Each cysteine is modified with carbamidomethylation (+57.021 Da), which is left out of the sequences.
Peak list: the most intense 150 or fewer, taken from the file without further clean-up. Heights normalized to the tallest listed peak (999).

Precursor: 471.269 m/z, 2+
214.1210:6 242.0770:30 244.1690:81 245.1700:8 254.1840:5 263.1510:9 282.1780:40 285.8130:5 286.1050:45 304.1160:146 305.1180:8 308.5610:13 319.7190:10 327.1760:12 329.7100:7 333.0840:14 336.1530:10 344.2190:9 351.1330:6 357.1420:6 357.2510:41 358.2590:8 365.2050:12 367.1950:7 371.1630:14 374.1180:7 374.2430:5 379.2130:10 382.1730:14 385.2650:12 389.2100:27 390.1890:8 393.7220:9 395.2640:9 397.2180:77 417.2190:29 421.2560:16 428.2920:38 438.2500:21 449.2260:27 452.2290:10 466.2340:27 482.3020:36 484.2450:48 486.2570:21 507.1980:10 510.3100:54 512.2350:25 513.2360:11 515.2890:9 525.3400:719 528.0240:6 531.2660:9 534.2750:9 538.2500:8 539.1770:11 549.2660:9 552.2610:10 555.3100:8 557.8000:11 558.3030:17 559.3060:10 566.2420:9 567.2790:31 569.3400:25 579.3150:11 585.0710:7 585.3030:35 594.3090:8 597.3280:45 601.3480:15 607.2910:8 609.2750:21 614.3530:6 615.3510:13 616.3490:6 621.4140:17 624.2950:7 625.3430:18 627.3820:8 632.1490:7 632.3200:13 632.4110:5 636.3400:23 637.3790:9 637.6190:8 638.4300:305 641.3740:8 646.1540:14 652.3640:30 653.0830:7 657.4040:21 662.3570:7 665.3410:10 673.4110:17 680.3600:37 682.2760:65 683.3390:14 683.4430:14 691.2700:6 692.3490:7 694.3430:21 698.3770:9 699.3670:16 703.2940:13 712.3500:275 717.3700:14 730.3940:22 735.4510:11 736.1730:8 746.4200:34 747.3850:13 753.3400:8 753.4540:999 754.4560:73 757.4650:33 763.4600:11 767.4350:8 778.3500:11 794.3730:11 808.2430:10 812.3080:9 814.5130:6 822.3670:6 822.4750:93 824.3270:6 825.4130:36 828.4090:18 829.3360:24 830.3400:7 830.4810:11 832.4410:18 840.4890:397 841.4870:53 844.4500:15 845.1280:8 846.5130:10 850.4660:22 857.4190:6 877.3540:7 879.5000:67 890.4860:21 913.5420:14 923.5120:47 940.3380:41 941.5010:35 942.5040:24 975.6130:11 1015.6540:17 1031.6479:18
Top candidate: TSDLPALPK, 99%
Bond coverage: 7 of 8
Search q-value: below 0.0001
Precursor neutral mass: 940.523 Da
Residues whose order the peaks leave open: P8-K9
Fragment ions: 244.1690 [y2]; 357.2510 [y3]; 428.2920 [y4]; 525.3400 [y5]; 638.4300 [y6]; 319.7190 [y6++]; 753.4540 [y7]; 840.4890 [y8]; 304.1160 [b3]; 585.3030 [b6]; 698.3770 [b7]; 621.4140 [y6-NH3]; 735.4510 [y7-H2O]; 822.4750 [y8-H2O]; 286.1050 [b3-H2O]; 567.2790 [b6-H2O]; 680.3600 [b7-H2O]; 245.1700 [y2 isotope]; 305.1180 [b3 isotope]; 754.4560 [y7 isotope]; 841.4870 [y8 isotope]

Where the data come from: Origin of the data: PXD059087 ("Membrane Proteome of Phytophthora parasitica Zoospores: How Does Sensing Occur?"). The sample was obtained from Phytophthora nicotianae. Digestion was done with trypsin. MS used: timsTOF Pro.